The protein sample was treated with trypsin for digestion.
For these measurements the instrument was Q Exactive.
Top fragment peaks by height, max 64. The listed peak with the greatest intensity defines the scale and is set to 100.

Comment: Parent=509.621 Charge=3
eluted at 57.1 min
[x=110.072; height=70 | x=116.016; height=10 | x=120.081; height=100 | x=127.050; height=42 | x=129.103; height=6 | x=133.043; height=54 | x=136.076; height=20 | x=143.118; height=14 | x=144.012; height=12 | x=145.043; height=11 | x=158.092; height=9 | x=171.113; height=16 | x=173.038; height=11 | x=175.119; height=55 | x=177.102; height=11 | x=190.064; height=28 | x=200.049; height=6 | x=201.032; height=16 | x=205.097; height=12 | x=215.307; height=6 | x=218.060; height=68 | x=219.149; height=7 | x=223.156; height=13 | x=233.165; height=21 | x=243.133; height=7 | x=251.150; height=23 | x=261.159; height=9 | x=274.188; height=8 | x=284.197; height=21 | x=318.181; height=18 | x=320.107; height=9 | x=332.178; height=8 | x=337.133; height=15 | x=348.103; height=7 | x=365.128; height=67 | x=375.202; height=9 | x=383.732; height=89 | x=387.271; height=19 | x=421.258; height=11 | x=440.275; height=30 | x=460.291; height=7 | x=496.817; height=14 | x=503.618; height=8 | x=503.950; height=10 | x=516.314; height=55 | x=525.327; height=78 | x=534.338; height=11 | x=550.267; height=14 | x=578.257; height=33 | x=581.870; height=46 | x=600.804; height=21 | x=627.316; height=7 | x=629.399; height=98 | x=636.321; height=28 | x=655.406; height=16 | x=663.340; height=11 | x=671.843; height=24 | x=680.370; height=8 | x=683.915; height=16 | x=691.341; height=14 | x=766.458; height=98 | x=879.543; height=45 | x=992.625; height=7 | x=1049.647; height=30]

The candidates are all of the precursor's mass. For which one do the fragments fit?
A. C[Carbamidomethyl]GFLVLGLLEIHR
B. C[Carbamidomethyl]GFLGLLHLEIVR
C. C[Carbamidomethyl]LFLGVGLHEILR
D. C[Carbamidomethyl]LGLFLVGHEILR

The answer is C[Carbamidomethyl]GFLGLLHLEIVR, option B. b and y ion matches: 8 for A, 18 for B, 2 for C and 2 for D.

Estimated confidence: firm, 99%
Explained peaks:
110.07,imm. H
120.08,imm. F
133.04,a1
143.12,LG-28 internal
158.09,y1-17
171.11,LG internal
175.12,y1
177.10,GF-28 internal
190.06,a2
200.05,b2-18
205.10,GF internal
218.06,b2
223.16,LH-28 internal
233.17,FL-28 internal
243.13,LE internal
251.15,LH internal
261.16,FL internal
274.19,y2
284.20,LGL internal
318.18,GFL internal
337.13,a3
365.13,b3
375.20,GFLG internal
383.73,y6^2+
387.27,y3
421.26,GLLH internal
440.28,y7^2+
496.82,y8^2+
503.62,p-18^3+
503.95,p-17^3+
516.31,y4
525.33,y9^2+
581.87,y10^2+
629.40,y5
655.41,y11^2+
683.92,y12^2+
766.46,y6
879.54,y7
992.63,y8
1049.65,y9